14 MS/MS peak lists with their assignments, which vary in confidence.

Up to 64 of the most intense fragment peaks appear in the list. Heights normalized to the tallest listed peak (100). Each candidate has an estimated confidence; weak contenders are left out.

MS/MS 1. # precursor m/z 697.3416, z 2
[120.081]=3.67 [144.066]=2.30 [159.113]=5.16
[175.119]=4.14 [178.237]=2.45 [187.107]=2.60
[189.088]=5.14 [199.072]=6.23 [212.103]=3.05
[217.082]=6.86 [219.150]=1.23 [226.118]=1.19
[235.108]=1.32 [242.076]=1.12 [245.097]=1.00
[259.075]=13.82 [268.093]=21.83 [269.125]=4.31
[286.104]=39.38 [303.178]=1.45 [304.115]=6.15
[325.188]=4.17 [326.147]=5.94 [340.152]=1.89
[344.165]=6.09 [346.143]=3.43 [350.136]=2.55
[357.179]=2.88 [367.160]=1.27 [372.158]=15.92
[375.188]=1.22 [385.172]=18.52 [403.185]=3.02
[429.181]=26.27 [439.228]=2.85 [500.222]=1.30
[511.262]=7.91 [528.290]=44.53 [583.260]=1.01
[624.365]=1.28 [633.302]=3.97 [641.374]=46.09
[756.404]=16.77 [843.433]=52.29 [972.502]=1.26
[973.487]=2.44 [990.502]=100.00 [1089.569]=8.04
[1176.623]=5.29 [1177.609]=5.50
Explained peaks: y1 = 175.119, y2 = 303.178, y4 = 528.290, y5 = 641.374, y6 = 756.404, y7 = 843.433, y8 = 990.502, y9 = 1089.569, b2 = 217.082, b3 = 304.115, b4 = 403.185, y4-17 = 511.262, b2-18 = 199.072, b3-18 = 286.104, b4-18 = 385.172, a2 = 189.088, a4 = 375.188, int. SV-28 = 159.113, int. SV = 187.107, int. PQ = 226.118, int. FS = 235.108, int. FSD = 350.136, imm F = 120.081
Peptide: DTSVFSDLPQQR picked at isotope +1
Estimated probability: 0.99
Competing matches: nothing close

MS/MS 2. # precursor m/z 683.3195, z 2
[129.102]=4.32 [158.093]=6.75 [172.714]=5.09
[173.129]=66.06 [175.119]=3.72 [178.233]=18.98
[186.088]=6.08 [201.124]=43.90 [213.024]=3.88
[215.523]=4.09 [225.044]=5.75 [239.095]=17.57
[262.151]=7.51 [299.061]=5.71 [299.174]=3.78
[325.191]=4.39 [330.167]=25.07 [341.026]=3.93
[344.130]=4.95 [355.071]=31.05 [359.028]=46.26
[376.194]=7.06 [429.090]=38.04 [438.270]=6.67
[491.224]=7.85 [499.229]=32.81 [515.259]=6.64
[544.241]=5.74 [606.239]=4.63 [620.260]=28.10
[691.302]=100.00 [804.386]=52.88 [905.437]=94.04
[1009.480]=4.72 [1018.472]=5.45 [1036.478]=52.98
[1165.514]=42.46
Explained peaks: y1 = 175.119, y2 = 262.151, y3 = 376.194, y4 = 491.224, y5 = 620.260, y6 = 691.302, y7 = 804.386, y8 = 905.437, y9 = 1036.478, y10 = 1165.514, b2 = 201.124, b3 = 330.167, y1-17 = 158.093, y9-18 = 1018.472, b5-18 = 544.241, a2 = 173.129
Peptide: SLEMTIAEN(deam)NSR
Estimated probability: 0.90
Competing matches: SLEMTIAENN(deam)SR, probability 0.10
Same sequence; the site is what is uncertain.

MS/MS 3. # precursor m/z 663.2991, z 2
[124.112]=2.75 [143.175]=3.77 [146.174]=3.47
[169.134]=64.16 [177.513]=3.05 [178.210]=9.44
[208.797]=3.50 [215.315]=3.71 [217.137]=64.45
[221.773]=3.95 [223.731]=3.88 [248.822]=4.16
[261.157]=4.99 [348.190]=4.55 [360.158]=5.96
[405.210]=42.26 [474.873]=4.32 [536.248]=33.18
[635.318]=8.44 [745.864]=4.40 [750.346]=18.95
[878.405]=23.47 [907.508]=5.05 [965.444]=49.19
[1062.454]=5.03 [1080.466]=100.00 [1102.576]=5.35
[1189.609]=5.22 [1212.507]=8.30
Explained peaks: y3 = 261.157, y4 = 348.190, y5 = 405.210, y6 = 536.248, y7 = 635.318, y8 = 750.346, y10 = 878.405, y11 = 965.444, y12 = 1080.466, b3 = 360.158, y12-18 = 1062.454, a2 = 217.137
Peptide: LMDSGADVMGSGGK picked at isotope +1
Estimated probability: 0.99
Competing matches: nothing close

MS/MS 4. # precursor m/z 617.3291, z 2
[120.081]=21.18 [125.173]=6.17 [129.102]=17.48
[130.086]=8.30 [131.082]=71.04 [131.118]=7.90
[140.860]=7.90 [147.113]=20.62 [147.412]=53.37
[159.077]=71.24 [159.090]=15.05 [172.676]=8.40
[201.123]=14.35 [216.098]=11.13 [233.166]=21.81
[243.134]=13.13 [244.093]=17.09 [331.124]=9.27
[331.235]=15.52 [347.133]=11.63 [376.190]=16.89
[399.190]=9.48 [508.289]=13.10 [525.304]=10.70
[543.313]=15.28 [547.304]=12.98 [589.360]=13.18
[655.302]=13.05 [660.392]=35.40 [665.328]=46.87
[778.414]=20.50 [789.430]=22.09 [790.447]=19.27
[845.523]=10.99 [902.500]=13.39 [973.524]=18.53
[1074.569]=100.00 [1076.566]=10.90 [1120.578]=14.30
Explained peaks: y1 = 147.113, y3 = 331.235, y5 = 547.304, y6 = 660.392, y7 = 789.430, y10 = 1074.569, b2 = 159.077, b3 = 216.098, b4 = 331.124, y1-18 = 129.102, y1-17 = 130.086, y2-17 = 201.123, a2 = 131.082, int. LE = 243.134, int. AGD = 244.093
Peptide: SAGDLELSELAK picked at isotope +1
Estimated probability: 0.90
Competing matches: nothing close

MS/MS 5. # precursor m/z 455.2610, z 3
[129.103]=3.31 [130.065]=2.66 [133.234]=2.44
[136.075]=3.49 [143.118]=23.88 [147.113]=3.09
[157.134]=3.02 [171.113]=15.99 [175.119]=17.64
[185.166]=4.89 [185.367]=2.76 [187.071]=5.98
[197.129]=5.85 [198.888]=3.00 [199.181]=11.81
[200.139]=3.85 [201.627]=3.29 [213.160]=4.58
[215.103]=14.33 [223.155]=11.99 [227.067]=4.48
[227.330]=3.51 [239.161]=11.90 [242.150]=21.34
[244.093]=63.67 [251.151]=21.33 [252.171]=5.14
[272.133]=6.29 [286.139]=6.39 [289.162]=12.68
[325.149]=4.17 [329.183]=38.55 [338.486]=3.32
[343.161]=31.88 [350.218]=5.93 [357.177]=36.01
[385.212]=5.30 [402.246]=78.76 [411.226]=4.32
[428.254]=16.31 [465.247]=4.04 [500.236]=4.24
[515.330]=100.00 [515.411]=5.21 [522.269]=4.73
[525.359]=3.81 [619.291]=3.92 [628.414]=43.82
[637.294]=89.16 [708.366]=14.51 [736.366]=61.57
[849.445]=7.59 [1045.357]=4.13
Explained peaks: y1 = 175.119, y2 = 289.162, y3 = 402.246, y3^2 = 201.627, y4 = 515.330, y5 = 628.414, b2 = 251.151, b3 = 350.218, b4 = 465.247, b5 = 522.269, b6 = 637.294, b7 = 736.366, b8 = 849.445, y2-17 = 272.133, a2 = 223.155, a7 = 708.366, int. LV-28 = 185.166, int. LV = 213.160, int. VN(deam) = 215.103
Peptide: HLVN(deam)GDVLILNR
Estimated probability: 0.99
Competing matches: nothing close

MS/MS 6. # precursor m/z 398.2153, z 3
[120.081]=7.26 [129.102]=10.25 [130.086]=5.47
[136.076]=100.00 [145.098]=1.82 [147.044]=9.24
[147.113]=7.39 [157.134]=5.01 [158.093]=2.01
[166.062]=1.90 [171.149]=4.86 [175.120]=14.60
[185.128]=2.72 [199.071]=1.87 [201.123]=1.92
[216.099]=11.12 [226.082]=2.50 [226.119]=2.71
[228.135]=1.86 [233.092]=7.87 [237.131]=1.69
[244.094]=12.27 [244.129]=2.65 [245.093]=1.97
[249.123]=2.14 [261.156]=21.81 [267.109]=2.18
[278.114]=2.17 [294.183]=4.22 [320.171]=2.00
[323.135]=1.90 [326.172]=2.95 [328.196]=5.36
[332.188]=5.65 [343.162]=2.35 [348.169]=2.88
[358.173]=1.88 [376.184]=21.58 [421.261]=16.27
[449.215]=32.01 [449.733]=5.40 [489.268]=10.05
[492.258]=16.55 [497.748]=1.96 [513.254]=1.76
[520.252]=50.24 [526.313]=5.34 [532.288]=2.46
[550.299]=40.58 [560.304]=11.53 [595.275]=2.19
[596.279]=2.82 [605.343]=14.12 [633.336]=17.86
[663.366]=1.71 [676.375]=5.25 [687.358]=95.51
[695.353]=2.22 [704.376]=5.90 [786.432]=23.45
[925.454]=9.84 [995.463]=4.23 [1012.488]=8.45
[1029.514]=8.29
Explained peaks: y1 = 147.113, y2 = 261.156, y3 = 376.184, y4 = 489.268, y5 = 560.304, b2 = 320.171, b3 = 449.215, b4 = 520.252, b5 = 633.336, b6 = 704.376, y1-18 = 129.102, y1-17 = 130.086, y2-17 = 244.129, y3-18 = 358.173, a4 = 492.258, a5 = 605.343, a6 = 676.375, int. AL-28 = 157.134, int. AL = 185.128, int. LN(deam)N = 343.162, imm Y = 136.076
Peptide: RYEALALN(deam)NK
Estimated probability: 0.98
Competing matches: nothing close

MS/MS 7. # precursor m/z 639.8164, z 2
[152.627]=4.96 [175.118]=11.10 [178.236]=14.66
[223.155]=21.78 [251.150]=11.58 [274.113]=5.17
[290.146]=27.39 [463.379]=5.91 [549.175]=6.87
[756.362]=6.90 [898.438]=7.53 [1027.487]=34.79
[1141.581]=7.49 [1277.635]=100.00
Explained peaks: y1 = 175.118, y2 = 290.146, y6 = 756.362, y8 = 898.438, y9 = 1027.487, b2 = 251.150, a2 = 223.155
Peptide: HLEAAHTLDDR picked at isotope +1
Estimated probability: 0.99
Competing matches: nothing close

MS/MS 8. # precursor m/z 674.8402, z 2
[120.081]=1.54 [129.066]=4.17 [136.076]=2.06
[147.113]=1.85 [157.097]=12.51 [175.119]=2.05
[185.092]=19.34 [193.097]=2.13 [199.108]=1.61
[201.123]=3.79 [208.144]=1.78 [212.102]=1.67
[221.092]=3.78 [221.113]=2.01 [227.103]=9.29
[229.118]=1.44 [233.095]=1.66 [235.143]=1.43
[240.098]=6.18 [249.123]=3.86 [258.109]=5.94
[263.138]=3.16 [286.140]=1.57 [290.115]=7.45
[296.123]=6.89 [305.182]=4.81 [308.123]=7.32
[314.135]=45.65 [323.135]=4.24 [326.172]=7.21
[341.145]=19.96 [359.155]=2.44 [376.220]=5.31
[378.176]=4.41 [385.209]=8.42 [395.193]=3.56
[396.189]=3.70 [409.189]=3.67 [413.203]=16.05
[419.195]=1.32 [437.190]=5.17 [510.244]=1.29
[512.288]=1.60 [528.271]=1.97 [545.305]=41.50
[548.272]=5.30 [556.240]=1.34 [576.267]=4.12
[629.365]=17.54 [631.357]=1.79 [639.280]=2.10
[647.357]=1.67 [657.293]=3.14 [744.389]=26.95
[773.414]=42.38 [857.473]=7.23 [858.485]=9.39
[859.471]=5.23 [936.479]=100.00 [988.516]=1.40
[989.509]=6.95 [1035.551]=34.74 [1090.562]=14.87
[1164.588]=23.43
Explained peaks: y1 = 147.113, y3 = 305.182, y4 = 376.220, y7 = 629.365, y8 = 744.389, y9 = 857.473, y10 = 988.516, b2 = 258.109, b3 = 359.155, y2-17 = 201.123, b2-18 = 240.098, b3-18 = 341.145
Peptide: EQTMLDGPVASAK picked at isotope +2
Estimated probability: 0.99
Competing matches: nothing close

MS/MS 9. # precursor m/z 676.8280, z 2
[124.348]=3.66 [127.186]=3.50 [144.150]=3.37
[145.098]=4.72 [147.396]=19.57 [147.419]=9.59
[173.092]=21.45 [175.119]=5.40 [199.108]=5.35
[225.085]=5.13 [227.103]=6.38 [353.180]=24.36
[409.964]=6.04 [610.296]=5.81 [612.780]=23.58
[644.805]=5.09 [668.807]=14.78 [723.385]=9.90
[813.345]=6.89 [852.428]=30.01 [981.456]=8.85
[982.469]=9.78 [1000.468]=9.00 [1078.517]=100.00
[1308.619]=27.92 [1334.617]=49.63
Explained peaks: y1 = 175.119, y5 = 610.296, y6 = 723.385, y7 = 852.428, y8 = 981.456, y9 = 1078.517, b2 = 173.092, b4-18 = 353.180, a2 = 145.098, int. TP = 199.108, int. PE = 227.103
Peptide: TATPEEINSAYR picked at isotope +1
Estimated probability: 0.99
Competing matches: nothing close

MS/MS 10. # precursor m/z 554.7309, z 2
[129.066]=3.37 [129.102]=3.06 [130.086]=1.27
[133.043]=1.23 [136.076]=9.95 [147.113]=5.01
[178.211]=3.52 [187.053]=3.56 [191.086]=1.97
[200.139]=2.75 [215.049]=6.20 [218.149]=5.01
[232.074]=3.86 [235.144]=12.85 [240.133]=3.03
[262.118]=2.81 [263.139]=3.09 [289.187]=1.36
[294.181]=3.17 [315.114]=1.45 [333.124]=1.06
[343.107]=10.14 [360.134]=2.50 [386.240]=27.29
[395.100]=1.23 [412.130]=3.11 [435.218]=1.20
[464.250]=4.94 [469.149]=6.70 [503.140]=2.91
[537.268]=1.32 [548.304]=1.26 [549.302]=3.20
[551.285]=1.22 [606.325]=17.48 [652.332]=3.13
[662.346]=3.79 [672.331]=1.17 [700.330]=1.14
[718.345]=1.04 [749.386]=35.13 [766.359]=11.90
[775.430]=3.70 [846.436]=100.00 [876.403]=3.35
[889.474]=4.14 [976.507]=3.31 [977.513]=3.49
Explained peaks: y1 = 147.113, y2 = 218.149, y3 = 289.187, y4 = 386.240, y5 = 549.302, y6 = 606.325, y7 = 766.359, b2 = 215.049, b3 = 343.107, b4 = 503.140, y1-18 = 129.102, y1-17 = 130.086, y2-18 = 200.139, a2 = 187.053, a3 = 315.114, int. PAA = 240.133, int. AQC(cam) = 360.134, imm C(cam) = 133.043, imm Y = 136.076
Peptide: C(pyrocam)AQC(cam)GYPAAK
Estimated probability: 0.75
Competing matches: none of these, probability 0.25

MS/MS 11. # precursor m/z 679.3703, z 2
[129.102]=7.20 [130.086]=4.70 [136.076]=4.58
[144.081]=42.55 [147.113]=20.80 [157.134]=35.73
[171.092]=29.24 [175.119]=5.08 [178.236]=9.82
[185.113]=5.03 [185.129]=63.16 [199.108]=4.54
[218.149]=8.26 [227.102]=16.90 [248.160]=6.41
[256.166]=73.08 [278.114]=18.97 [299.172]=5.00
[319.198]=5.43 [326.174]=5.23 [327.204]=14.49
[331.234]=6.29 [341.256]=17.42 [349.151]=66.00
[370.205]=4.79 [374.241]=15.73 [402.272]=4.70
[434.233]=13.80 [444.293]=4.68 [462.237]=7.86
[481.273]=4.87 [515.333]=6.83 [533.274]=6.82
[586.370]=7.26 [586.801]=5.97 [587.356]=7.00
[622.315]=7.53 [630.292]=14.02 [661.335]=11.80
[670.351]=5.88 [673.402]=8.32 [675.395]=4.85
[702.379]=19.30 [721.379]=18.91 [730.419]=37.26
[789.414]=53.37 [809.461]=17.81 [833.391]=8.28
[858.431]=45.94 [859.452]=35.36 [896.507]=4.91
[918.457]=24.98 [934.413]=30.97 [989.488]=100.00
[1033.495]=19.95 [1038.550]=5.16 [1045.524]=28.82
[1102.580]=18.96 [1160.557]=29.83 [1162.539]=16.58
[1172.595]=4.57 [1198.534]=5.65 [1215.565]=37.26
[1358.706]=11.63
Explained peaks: y1 = 147.113, y3 = 374.241, y5 = 587.356, y6 = 702.379, y7 = 789.414, y8 = 918.457, y9 = 989.488, y10 = 1102.580, b2 = 185.129, b3 = 256.166, y1-18 = 129.102, y1-17 = 130.086, a2 = 157.134, int. VNL = 327.204
Peptide: LAAIAESN(deam)NVNLK
Estimated probability: 0.90
Competing matches: LAAIAESNN(deam)VNLK, probability 0.05
Same sequence; the site is what is uncertain.

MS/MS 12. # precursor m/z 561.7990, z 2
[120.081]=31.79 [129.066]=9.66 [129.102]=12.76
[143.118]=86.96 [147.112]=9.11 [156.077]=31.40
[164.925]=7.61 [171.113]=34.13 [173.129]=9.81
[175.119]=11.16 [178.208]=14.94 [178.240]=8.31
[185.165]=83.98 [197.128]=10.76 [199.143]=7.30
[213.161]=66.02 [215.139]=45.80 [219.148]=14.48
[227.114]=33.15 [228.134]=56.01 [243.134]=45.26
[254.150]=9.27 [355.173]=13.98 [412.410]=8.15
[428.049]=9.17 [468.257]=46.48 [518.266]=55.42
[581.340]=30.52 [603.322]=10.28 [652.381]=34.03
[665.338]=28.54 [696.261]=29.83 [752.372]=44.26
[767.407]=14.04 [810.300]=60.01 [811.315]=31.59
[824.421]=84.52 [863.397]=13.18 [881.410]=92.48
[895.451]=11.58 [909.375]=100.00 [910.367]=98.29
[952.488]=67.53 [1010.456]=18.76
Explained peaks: y1 = 156.077, y2 = 227.114, y3 = 355.173, y4 = 468.257, y5 = 581.340, y6 = 652.381, y7 = 767.407, y8 = 824.421, y10 = 952.488, b2 = 171.113, b3 = 228.134, a2 = 143.118
Peptide: GLGAGDALLQAH
Estimated probability: 0.99
Competing matches: nothing close

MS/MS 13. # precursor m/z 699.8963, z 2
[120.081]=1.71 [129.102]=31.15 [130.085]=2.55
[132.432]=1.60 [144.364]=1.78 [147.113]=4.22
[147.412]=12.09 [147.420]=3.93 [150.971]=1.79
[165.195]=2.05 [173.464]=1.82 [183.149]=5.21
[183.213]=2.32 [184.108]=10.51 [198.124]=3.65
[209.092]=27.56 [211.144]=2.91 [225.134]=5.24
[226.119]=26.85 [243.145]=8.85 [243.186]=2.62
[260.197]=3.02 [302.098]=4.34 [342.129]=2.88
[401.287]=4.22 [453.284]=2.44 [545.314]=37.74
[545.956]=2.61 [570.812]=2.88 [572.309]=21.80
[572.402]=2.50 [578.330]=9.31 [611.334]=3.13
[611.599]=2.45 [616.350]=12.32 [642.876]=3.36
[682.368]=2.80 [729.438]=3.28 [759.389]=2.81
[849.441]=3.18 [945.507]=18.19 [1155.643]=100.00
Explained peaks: y1 = 147.113, y2 = 260.197, y5 = 545.314, y6 = 616.350, y7 = 729.438, y9 = 945.507, y11 = 1155.643, y11^2 = 578.330, b2 = 243.145, b4 = 453.284, y1-18 = 129.102, y1-17 = 130.085, b2-18 = 225.134, b2-17 = 226.119, int. PL-28 = 183.149, int. PL = 211.144
Peptide: NKPLSELAPGMIK picked at isotope +1
Estimated probability: 0.99
Competing matches: nothing close

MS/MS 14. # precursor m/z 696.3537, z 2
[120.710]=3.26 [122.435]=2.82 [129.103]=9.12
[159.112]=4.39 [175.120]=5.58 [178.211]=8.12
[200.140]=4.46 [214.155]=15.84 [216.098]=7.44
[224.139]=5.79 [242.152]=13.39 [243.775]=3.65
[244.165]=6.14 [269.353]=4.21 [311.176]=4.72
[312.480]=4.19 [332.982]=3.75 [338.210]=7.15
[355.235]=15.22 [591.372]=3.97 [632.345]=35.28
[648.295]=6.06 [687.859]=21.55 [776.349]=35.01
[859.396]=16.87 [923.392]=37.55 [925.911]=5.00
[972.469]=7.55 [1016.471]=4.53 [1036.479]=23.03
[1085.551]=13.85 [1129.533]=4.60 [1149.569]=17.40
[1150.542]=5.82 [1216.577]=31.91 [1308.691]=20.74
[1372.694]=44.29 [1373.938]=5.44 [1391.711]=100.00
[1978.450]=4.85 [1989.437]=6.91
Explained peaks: y1 = 175.120, y5 = 648.295, y6 = 776.349, y7 = 923.392, y8 = 1036.479, y9 = 1149.569, b2 = 242.152, b3 = 355.235, b10 = 1216.577, y7-64 = 859.396, b2-18 = 224.139, b3-17 = 338.210, a2 = 214.155
Peptide: QLLLM(ox)QEENTR picked at isotope +1
Estimated probability: 0.99
Competing matches: nothing close

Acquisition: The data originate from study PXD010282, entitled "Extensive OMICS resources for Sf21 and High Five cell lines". The study covers Spodoptera frugiperda and Trichoplusia ni. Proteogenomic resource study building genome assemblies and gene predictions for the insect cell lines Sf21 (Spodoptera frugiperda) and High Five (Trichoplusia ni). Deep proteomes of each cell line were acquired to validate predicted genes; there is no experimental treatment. Digestion was done with trypsin. The peak lists were processed by MaxQuant, which moves fragments of known charge to their 1+ m/z.